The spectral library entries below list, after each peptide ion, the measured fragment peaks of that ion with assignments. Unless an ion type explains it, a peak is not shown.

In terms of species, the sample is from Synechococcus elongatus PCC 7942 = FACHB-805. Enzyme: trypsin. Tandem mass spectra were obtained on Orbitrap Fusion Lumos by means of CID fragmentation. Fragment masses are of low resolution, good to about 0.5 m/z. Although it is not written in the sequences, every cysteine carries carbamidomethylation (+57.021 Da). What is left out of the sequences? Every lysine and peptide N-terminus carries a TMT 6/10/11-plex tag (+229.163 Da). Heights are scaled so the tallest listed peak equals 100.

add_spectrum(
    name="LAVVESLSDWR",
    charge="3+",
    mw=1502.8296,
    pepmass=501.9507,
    mz_array=[306.73, 361.26, 371.35, 373.16, 382.35, 405.87, 414.65, 446.89, 462.36, 471.33, 476.19, 477.22, 513.32, 514.62, 563.27, 564.23, 612.39, 613.42, 658.29, 676.34, 677.47, 741.40, 742.56, 745.35, 746.47, 763.34, 764.38, 810.41, 811.46, 828.48, 829.37, 892.49, 893.47],
    intensity_array=[9, 19, 9, 5, 9, 15, 11, 5, 96, 31, 21, 5, 20, 15, 100, 23, 21, 6, 3, 9, 2, 10, 4, 5, 2, 10, 4, 13, 4, 10, 3, 3, 1],
    label=["b4^2", "y2", "b5^2", "y6-H2O^2", "y6^2", "b6-H2O^2", "b6^2", "y7^2", "b7-H2O^2", "b7^2", "y3", "y3 13C", "b3", "b8^2", "y4", "y4 13C", "b4", "b4 13C", "y5-H2O", "y5", "y5 13C", "b5", "b5 13C", "y6-H2O", "y6-H2O 13C", "y6", "y6 13C", "b6-H2O", "b6-H2O 13C", "b6", "b6 13C", "y7", "y7 13C"]
)
Reliability: confident

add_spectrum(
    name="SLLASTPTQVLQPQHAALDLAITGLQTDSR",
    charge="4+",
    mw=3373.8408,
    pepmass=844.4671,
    mz_array=[262.12, 478.22, 588.26, 606.33, 607.38, 614.57, 701.45, 719.40, 720.39, 758.46, 776.41, 777.42, 802.59, 877.47, 878.47, 987.28, 990.52, 991.50, 1000.65, 1001.48, 1043.80, 1061.63, 1101.40, 1157.95, 1193.39, 1249.98],
    intensity_array=[10, 19, 14, 31, 10, 21, 8, 31, 9, 23, 100, 43, 9, 48, 17, 14, 19, 11, 58, 11, 24, 8, 78, 20, 37, 13],
    label=["y2", "y4", "y5-H2O", "y5", "y5 13C", "b4 or b10^2", "b5", "y6", "y6 13C", "y7-H2O", "y7", "y7 13C", "b6", "y8", "y8 13C", "b17^2", "y9", "y9 13C", "b8", "b8 13C", "b18^2", "y10", "b19^2", "b20^2", "b21^2", "b22^2"]
)
Reliability: confident

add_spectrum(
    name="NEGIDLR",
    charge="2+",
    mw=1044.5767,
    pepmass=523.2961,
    mz_array=[175.07, 271.16, 288.23, 473.16, 514.55, 573.38, 758.46, 759.45, 871.64],
    intensity_array=[3, 4, 86, 6, 12, 2, 100, 35, 2],
    label=["y1", "y2-NH3", "y2", "b2", "precursor-H2O^2", "y5", "b5", "b5 13C", "b6"]
)
Reliability: confident